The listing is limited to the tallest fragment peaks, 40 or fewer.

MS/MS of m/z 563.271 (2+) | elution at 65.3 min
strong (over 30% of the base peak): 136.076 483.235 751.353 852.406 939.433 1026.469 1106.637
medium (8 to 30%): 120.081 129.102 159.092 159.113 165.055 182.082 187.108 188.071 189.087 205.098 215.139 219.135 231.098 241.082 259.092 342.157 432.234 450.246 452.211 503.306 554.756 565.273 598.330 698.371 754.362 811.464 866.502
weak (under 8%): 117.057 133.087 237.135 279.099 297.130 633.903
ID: VSSTWDRQF [confident]
PTMs: none
Calculated mass: 1124.5251 Da
Explained intensity: 49%
Taxon: Homo sapiens
Neutral mass: 1124.527 Da
Residues whose order the peaks leave open: R7-F9
Annotation:
y3	450.246
y4	565.273
y5	751.353
y6	852.406
y7	939.433
y8	1026.469
b2	187.108
y3-H2O	432.234
a2	159.113
precursor-NH3++	554.756
internal ST	189.087
imm. F	120.081
imm. W	159.092

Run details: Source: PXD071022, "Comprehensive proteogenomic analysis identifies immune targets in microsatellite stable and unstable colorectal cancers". In terms of species, the sample is from Homo sapiens. Conditions of this sample: material: primary tumor tissue (colon); clinical group: colorectal signet ring cell carcinoma; extract: HLA class I peptides (W6/32 immunoprecipitation). Digestion: none; peptides measured without protease treatment. Instrument: Orbitrap Ascend.